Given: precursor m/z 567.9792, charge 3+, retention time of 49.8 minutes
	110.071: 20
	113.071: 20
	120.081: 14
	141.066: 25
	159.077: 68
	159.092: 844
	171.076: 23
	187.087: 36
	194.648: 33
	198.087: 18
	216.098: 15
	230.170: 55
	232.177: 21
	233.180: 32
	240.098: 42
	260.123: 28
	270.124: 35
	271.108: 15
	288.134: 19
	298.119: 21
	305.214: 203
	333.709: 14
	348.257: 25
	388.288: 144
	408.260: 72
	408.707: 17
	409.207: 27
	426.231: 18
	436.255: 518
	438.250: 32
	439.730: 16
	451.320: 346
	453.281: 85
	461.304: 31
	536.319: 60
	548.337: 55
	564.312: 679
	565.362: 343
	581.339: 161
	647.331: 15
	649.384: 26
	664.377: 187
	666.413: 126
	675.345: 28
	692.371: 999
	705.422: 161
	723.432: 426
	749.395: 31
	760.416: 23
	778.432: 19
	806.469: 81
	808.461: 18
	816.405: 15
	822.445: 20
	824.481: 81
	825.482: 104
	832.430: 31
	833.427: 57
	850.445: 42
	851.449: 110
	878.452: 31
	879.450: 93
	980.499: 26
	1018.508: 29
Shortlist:
#1 [TMTpro]-MQQWTGTNK[TMTpro] | 0.99
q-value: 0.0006 | Cleavage: one end was not made by the enzyme | Order taken from the database: none
Matched peaks:
	110.071: 20 (unassigned)
	113.071: 20 (unassigned)
	120.081: 14 (unassigned)
	141.066: 25 (int. TG-H2O)
	159.077: 68 (int. TG)
	159.092: 844 (imm W)
	171.076: 23 (unassigned)
	187.087: 36 (unassigned)
	194.648: 33 (unassigned)
	198.087: 18 (int. TN-H2O)
	216.098: 15 (int. TN)
	230.170: 55 (unassigned)
	232.177: 21 (unassigned)
	233.180: 32 (unassigned)
	240.098: 42 (unassigned)
	260.123: 28 (int. TGT)
	270.124: 35 (int. WT-H2O)
	271.108: 15 (unassigned)
	288.134: 19 (int. WT)
	298.119: 21 (unassigned)
	305.214: 203 (whole tag)
	333.709: 14 (y3^2)
	348.257: 25 (unassigned)
	388.288: 144 (unassigned)
	408.260: 72 (a1)
	408.707: 17 (unassigned)
	409.207: 27 (unassigned)
	426.231: 18 (unassigned)
	436.255: 518 (b1)
	438.250: 32 (unassigned)
	439.730: 16 (unassigned)
	451.320: 346 (y1)
	453.281: 85 (unassigned)
	461.304: 31 (unassigned)
	536.319: 60 (a2)
	548.337: 55 (y2-NH3)
	564.312: 679 (b2)
	565.362: 343 (y2)
	581.339: 161 (unassigned)
	647.331: 15 (unassigned)
	649.384: 26 (y3-NH3)
	664.377: 187 (a3)
	666.413: 126 (y3)
	675.345: 28 (b3-NH3)
	692.371: 999 (b3)
	705.422: 161 (y4-H2O)
	723.432: 426 (y4)
	749.395: 31 (unassigned)
	760.416: 23 (unassigned)
	778.432: 19 (unassigned)
	806.469: 81 (y5-H2O)
	808.461: 18 (unassigned)
	816.405: 15 (unassigned)
	822.445: 20 (unassigned)
	824.481: 81 (y5)
	825.482: 104 (unassigned)
	832.430: 31 (unassigned)
	833.427: 57 (unassigned)
	850.445: 42 (unassigned)
	851.449: 110 (unassigned)
	878.452: 31 (b4)
	879.450: 93 (unassigned)
	980.499: 26 (unassigned)
	1018.508: 29 (b6-H2O)

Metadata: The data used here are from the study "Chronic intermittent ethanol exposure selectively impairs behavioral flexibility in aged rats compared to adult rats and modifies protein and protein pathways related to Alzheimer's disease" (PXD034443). The sample was prepared from Rattus norvegicus. Experimental condition: material: hippocampus; time: aged (70 weeks old at start); tmt mix: ethanol gavage and water gavage rats; fraction: 13. The proteins underwent trypsin digestion. Data acquired on Q Exactive HF.